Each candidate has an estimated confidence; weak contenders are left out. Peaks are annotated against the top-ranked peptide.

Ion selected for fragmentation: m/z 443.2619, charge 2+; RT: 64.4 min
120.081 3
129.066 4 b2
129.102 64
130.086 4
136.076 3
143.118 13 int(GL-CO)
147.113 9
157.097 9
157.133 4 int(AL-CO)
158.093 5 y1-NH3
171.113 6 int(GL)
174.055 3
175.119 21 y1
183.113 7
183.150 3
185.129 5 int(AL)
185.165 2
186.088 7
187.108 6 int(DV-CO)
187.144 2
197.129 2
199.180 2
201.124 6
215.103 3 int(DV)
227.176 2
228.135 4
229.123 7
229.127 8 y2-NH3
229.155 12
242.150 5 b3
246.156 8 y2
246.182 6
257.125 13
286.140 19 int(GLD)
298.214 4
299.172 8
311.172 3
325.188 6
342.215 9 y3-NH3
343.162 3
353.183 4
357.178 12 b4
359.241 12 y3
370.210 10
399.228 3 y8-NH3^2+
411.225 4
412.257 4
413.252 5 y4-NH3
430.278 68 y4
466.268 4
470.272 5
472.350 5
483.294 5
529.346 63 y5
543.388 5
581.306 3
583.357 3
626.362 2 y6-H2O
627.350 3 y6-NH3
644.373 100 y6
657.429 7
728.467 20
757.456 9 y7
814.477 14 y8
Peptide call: AGLDVALAR, secure, 99%
PTMs: none
Theoretical neutral mass: 884.5080 Da
Precursor mass error: +1.4 ppm
Matched intensity: 60%
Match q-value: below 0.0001
Organism: Mycobacterium tuberculosis
Probably co-isolated: GVANALLVK, charge 2, m/z 442.78; its peaks: y1 147.113, b2 157.097, b3 228.135, y2 246.182, y4 472.350, y5 543.388, y6 657.429, y7 728.467

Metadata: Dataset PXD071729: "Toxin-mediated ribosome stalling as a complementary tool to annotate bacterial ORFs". The specimen is from Mycobacterium tuberculosis H37Rv. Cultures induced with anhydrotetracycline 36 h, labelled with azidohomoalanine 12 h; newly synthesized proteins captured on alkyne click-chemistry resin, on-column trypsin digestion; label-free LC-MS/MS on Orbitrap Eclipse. Cleaved with trypsin. Source instrument: Orbitrap Eclipse.